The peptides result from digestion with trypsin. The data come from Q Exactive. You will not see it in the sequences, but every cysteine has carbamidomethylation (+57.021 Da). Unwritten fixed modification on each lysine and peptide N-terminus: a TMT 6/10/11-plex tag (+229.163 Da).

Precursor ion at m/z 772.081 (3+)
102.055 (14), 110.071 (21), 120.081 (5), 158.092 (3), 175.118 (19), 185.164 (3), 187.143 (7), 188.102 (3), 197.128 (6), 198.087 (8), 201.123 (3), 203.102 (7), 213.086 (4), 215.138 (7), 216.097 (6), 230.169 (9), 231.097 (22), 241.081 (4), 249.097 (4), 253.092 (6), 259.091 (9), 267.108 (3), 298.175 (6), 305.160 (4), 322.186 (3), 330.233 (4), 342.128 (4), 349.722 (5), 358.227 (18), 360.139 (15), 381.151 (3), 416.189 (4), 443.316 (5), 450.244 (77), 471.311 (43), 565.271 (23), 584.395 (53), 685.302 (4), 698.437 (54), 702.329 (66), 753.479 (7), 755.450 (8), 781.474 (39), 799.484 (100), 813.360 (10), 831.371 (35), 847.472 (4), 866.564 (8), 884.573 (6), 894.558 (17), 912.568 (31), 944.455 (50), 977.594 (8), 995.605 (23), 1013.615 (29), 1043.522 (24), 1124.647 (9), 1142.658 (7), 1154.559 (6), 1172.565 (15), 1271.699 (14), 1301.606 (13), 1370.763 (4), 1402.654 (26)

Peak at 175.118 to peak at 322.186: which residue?
The gap equals 147.068 and corresponds to phenylalanine (F), which has a residue mass of 147.068.

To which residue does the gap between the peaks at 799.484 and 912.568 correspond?
The gap equals 113.084 and corresponds to leucine or isoleucine (L/I), which has a residue mass of 113.084.

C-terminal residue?
R, that is, arginine.

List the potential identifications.
QILNTITEEVLEHDGAFR, probability 99%

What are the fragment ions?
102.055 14 imm. E
110.071 21 imm. H
120.081 5 imm. F
158.092 3 y1-NH3
175.118 19 y1
185.164 3 ?
187.143 7 int. TI-CO
188.102 3 int. NT-CO
197.128 6 int. TI-H2O
198.087 8 int. NT-H2O
201.123 3 ?
203.102 7 int. TE-CO
213.086 4 int. TE-H2O
215.138 7 int. TI
216.097 6 int. NT
230.169 9 whole tag
231.097 22 int. TE
241.081 4 int. EE-H2O
249.097 4 int. EH-H2O
253.092 6 int. HD
259.091 9 int. EE
267.108 3 int. EH
298.175 6 ?
305.160 4 y2-NH3
322.186 3 y2
330.233 4 a1
342.128 4 int. TEE-H2O
349.722 5 ?
358.227 18 b1
360.139 15 int. TEE
381.151 3 int. HDGA
416.189 4 y7 2+
443.316 5 a2
450.244 77 y4
471.311 43 b2
565.271 23 y5
584.395 53 b3
685.302 4 y6-NH3
698.437 54 b4
702.329 66 y6
753.479 7 ?
755.450 8 ?
781.474 39 b5-H2O
799.484 100 b5
813.360 10 y7-H2O
831.371 35 y7
847.472 4 ?
866.564 8 ?
884.573 6 a6
894.558 17 b6-H2O
912.568 31 b6
944.455 50 y8
977.594 8 ?
995.605 23 b7-H2O
1013.615 29 b7
1043.522 24 y9
1124.647 9 b8-H2O
1142.658 7 b8
1154.559 6 y10-H2O
1172.565 15 y10
1271.699 14 b9
1301.606 13 y11
1370.763 4 b10
1402.654 26 y12

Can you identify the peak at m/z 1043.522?
It is y9 at m/z 1043.522: the last 9 residues (VLEHDGAFR), charge 1+.

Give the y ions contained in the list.
y1, y2, y4, y5, y6, y7, y8, y9, y10, y11 and y12.